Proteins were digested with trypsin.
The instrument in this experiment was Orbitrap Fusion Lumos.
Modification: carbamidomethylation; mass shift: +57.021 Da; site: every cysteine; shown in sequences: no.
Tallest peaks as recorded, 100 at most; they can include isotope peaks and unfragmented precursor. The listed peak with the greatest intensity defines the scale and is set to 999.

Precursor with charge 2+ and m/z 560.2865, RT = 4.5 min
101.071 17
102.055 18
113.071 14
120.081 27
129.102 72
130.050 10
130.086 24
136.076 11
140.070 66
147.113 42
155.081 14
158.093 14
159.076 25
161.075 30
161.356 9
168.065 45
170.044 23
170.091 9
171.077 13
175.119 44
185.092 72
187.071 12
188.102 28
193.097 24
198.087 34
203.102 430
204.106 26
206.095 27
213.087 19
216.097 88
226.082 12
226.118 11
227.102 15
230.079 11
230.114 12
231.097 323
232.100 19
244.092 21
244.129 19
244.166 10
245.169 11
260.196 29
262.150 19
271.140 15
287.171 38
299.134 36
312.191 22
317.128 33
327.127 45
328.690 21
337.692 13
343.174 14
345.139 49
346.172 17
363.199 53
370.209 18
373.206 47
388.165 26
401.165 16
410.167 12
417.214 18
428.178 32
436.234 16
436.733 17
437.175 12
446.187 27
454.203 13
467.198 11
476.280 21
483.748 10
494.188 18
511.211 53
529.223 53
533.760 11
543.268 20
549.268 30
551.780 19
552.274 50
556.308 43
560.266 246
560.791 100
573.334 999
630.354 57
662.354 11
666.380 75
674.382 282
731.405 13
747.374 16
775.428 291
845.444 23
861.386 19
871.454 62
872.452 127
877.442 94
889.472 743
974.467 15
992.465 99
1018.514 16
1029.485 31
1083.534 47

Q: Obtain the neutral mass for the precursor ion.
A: Take the m/z, subtract 1.00728, multiply what remains by 2, and you get 1118.558 Da.

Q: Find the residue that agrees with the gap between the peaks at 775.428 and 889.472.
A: The gap equals 114.044 and corresponds to asparagine (N), which has a residue mass of 114.043.

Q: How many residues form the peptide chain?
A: It contains 10 residues.

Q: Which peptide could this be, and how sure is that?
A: TENTTPITSR
P(correct): 99%
Also possible: none in contention

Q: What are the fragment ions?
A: y1 +R 175.119, y2 +S 262.150, y3 +T 363.199, y4 +I 476.280, y5 +P 573.334, y5++ 287.171, y6 +T 674.382, y6++ 337.692, y7 +T 775.428, y8 +N 889.472, y9 +E 1018.514, b2 +TE 231.097, b3 +N 345.139, b4 +T 446.187, y1-NH3 158.093, y3-NH3 346.172, y5-NH3 556.308, y6-H2O++ 328.690, y8-H2O 871.454, y8-NH3 872.452, y8-H2O++ 436.234, b2-H2O 213.087, b3-H2O 327.127, b4-H2O 428.178, b5-H2O 529.223, a2 203.102, internal NT-CO 188.102, internal NT-H2O 198.087, internal NT 216.097, internal EN-H2O 226.082, internal EN 244.092, internal TPI 312.191, Imm-E 102.055, a2 isotope 204.106, b2 isotope 232.100, y8-H2O++ isotope 436.733

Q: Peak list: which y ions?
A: y1, y2, y3, y4, y5, y6, y7, y8 and y9.

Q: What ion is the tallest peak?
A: m/z 573.334 is identified as y5, representing the last 5 residues (PITSR), charge 1+.

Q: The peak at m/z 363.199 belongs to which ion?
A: The ion observed at m/z 363.199 is y3. It represents the last 3 residues (TSR), charge 1+.